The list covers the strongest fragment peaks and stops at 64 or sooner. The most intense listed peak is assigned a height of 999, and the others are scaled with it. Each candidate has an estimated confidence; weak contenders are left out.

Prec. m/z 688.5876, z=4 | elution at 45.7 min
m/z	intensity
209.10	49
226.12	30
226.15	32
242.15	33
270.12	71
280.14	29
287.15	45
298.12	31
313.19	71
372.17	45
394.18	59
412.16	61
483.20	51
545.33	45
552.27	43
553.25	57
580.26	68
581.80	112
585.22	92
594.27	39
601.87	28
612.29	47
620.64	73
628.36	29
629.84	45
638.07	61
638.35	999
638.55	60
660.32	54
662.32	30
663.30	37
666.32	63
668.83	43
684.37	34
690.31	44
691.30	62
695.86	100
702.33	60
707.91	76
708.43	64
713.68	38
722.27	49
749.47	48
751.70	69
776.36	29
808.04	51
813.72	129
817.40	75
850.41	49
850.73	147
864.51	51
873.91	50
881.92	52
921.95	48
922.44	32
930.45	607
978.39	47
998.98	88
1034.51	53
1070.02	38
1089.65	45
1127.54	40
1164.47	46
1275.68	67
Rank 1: ALQWNAAHPEQDDPQYEINSRRL (0.90)
Mods: none
Elemental formula: C119H179N37O39
Monoisotopic mass: 2750.3161 Da
Matched intensity: 57%
Bonds covered: 9 of 22
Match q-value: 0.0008
Precursor neutral mass: 2750.321 Da
Residues whose order the peaks leave open: A1-Q3, Q11-D12, P14-L23
Peak labels: 209.10 = int(AH), 226.12 = int(PQ), 242.15 = int(LQ), 280.14 = int(AAH), 313.19 = b(3), 372.17 = int(WNA), 394.18 = int(NAAH), 585.22 = int(PEQDD), 620.64 = y(15)^3+, 628.36 = y(5)-NH3, 629.84 = y(10)-NH3^2+, 638.35 = y(10)^2+, 666.32 = y(16)^3+, 695.86 = y(11)^2+, 713.68 = y(18)^3+, 751.70 = y(19)^3+, 813.72 = y(20)^3+, 817.40 = y(13)^2+, 881.92 = y(14)^2+, 930.45 = y(15)^2+, 998.98 = y(16)^2+, 1070.02 = y(18)^2+, 1275.68 = y(10)

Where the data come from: Source organism: Hermetia illucens. Experimental condition: material: whole larvae; time: fifth-instar larvae, 24 h after challenge; treatment: untreated control; extract: 8 M urea lysate, ultrafiltration filtrate (peptides). Digestion enzyme: none used. For these measurements the instrument was Q Exactive HF-X and fragmentation was done by HCD.